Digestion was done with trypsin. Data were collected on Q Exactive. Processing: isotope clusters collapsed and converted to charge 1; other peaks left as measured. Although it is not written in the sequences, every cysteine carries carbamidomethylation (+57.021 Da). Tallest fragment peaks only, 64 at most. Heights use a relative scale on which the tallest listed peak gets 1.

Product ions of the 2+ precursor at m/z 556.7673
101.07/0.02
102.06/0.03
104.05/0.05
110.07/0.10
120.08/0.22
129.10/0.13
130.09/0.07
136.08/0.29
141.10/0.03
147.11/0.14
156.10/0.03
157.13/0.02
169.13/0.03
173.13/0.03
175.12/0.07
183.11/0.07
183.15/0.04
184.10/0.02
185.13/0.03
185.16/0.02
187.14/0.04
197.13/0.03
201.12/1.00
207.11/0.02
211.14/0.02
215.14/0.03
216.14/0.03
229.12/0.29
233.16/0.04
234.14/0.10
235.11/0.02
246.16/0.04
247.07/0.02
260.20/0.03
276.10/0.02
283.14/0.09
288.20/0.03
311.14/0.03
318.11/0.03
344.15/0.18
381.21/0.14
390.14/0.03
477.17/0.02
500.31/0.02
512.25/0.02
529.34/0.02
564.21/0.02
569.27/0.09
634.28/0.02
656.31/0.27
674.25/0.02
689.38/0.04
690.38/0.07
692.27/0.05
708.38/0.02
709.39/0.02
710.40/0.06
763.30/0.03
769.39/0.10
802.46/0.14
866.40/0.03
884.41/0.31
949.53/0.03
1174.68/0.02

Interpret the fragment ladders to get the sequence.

The precursor's neutral mass is 1111.520 Da, given m/z 556.7673 and charge 2+.

Series: y; read from: C-terminus; start: water plus a proton (19.018):
y1 147.11: +128.09 = K
y2 234.14: +87.03 = S
y3 381.21: +147.07 = F
y4 512.25: +131.04 = M
y5 569.27: +57.02 = G
y6 656.31: +87.04 = S
y7 769.39: +113.08 = L/I
y8 884.41: +115.02 = D
Mass difference, last y ion to MH+: 228.12 = possibly D + L/I, or E + V

Here is the b series, read from the N-terminus and starting from a proton (1.007):
b2 229.12: +228.11 = possibly D + L/I, or E + V, or M + P
b3 344.15: +115.03 = D

Result: [228.11]DLSGMFSK, incomplete where a mass is shown. L stands for leucine or isoleucine, which have the same mass.

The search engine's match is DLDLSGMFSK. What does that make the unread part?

228.11 Da is DL, whose residues add up to 228.111.
Peptide mass: 1111.522 Da (calculated).

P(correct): 99%
Fragment assignments:
- 104.05: imm. M
- 120.08: imm. F
- 129.10: y1-H2O
- 130.09: y1-NH3
- 147.11: y1
- 201.12: a2
- 207.11: int FS-CO
- 216.14: y2-H2O
- 229.12: b2
- 234.14: y2
- 235.11: int FS
- 276.10: int SGM
- 344.15: b3
- 381.21: y3
- 512.25: y4
- 569.27: y5
- 656.31: y6
- 769.39: y7
- 866.40: y8-H2O
- 884.41: y8